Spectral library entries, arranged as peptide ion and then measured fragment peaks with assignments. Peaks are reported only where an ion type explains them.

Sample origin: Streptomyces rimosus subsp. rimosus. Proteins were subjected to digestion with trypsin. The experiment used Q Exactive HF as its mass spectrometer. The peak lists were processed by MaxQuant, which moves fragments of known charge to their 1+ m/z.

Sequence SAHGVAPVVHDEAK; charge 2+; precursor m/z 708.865
110.072,100 "H immonium";129.103,14 "y1-H2O";147.113,13 "y1";218.150,11 "y2";
278.125,23 "b3-H2O";294.157,14 "internal HGV";296.135,39 "b3";347.192,8 "y3";
353.159,45 "b4";365.193,11 "internal AHGV";424.229,9 "a5";452.225,26 "b5";
523.263,19 "b6";548.285,9 "internal PVVHD";599.281,29 "y5";698.340,9 "y6";
894.467,59 "y8";965.500,54 "y9";1064.579,7 "y10";1121.594,50 "y11";
1258.653,47 "y12"
P(correct): 99%